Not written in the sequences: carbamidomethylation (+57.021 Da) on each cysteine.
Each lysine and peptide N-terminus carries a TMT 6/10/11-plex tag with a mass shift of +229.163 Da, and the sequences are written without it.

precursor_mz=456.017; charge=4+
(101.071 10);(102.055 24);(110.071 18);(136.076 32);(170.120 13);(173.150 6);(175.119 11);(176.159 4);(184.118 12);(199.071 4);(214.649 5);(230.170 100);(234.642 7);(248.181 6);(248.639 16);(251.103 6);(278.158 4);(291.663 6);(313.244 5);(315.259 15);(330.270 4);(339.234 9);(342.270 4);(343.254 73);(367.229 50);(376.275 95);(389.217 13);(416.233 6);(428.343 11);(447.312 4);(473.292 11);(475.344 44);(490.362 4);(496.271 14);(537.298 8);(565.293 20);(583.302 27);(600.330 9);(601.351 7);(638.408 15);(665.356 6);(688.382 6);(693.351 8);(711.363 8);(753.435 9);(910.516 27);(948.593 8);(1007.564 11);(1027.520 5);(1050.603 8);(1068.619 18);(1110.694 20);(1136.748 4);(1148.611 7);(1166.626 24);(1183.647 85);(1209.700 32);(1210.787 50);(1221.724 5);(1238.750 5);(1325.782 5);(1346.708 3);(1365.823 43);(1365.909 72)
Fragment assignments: imm. Q (101.071), imm. E (102.055), imm. H (110.071), imm. Y (136.076), b1²⁺ (184.118), whole tag (230.170), b2²⁺ (248.639), a1 (339.234), b1 (367.229), y1 (376.275), KD internal (473.292), y2 (475.344), b2 (496.271), b3-H2O (565.293), b3 (583.302), QKD internal (601.351), y3 (638.408), SQKD internal (688.382), b4-H2O (693.351), b4 (711.363), y4 (753.435), b5-H2O (1050.603), b5 (1068.619), y5 (1110.694), b6-NH3 (1166.626), b6 (1183.647), y6-NH3 (1221.724), y6 (1238.750), y7 (1325.782), b7 (1346.708)
Likeliest peptide: HESQKDYVK
Chance of being right: 0.99
Mods: only the fixed ones; Chemical formula: C73[13C]12H136N17[15N]3O23; Calculated mass: 1820.0401 Da; Matched intensity: 59%; Bond coverage: 8 of 8; From protein: Src substrate cortactin (CTTN, Q14247); Measured neutral mass: 1820.039 Da

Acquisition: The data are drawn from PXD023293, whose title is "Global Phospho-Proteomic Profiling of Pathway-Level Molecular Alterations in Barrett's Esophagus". The biological material was derived from Homo sapiens. Sample conditions: material: esophageal biopsy; multiplexed: Barrett's esophagus, paired adjacent normal and non-Barrett's control biopsies. Proteins were cut into peptides with trypsin. The instrument in this experiment was Q Exactive HF-X. Peaks come from MaxQuant's processed lists, in which most multiply charged fragments are given as 1+.